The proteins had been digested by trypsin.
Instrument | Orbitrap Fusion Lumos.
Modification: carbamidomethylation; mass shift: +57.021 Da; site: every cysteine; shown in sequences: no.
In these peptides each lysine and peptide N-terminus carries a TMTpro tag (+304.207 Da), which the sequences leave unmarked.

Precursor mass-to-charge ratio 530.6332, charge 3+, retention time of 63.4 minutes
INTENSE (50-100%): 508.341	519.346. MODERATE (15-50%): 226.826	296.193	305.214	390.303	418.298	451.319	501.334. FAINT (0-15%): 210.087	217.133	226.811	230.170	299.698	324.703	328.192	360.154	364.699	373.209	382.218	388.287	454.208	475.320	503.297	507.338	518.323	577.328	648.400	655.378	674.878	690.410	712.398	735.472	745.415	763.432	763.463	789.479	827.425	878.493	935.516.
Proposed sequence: ITPFN[+0.9840]GM[+15.9949]GK, probability 0.99
Monoisotopic mass: 1588.8780 Da; Precursor mass error: -0.2 ppm; Bond coverage: 7 of 8; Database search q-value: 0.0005; Protein: Dihydrolipoyl dehydrogenase (lpdA, Q6MJP0); Protein positions: 110-118; Organism: Bdellovibrio bacteriovorus
Peaks accounted for: y(3)-CH4SO++ 296.193, whole tag 305.214, y(3)++ 328.192, int(PFN[+0.9840]) 360.154, a(1) 390.303, b(1) 418.298, y(1) 451.319, b(2)-H2O 501.334, y(2) 508.341, b(2) 519.346, y(4)-CH4SO 648.400, y(3) 655.378, y(4) 712.398, a(4) 735.472, b(4) 763.463, y(5) 827.425, b(5) 878.493, b(6) 935.516